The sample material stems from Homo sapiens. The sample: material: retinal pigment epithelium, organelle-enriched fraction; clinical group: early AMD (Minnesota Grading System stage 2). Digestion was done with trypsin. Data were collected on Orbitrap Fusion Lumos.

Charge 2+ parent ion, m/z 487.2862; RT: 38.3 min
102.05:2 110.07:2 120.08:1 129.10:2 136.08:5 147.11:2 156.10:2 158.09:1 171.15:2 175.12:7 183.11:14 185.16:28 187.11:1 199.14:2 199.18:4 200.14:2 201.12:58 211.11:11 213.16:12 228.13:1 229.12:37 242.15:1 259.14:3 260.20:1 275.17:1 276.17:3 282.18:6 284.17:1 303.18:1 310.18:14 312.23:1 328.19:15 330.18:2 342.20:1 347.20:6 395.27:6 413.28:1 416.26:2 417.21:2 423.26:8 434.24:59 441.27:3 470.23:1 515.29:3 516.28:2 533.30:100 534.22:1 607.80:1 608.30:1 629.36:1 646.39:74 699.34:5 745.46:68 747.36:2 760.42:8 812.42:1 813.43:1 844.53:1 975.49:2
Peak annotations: y1 +R 175.12, y2 +T 276.17, y3 +A 347.20, y4 +S 434.24, y5 +V 533.30, y6 +I 646.39, y7 +V 745.46, y8 +V 844.53, b2 +EV 229.12, b3 +V 328.19, b4 +I 441.27, y1-NH3 158.09, y2-NH3 259.14, y3-NH3 330.18, y4-NH3 417.21, y5-H2O 515.29, y5-NH3 516.28, y6-NH3 629.36, b2-H2O 211.11, b3-H2O 310.18, b4-H2O 423.26, a1 102.05, a2 201.12, a4 413.28, int(VV-CO) 171.15, int(VI-CO) 185.16, int(VS) 187.11, int(VV) 199.14, int(VI) 213.16, int(VVI) 312.23
Likeliest peptide: EVVIVSATR, almost certain
Elemental formula: C42H76N12O14
Precursor error: -2.6 ppm
Intensity explained: 87%
Cleavages seen: 8 of 8
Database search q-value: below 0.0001
From protein: Acetyl-CoA acetyltransferase, mitochondrial (ACAT1, P24752)
Position in protein: 41-49
Order not fixed by the main ion series: none
Probably co-isolated: ILQEYITQEGHK (3+, m/z 486.92): y1 147.11, y2 284.17, y6 699.34, b6 760.42, y7 812.42, y8 975.49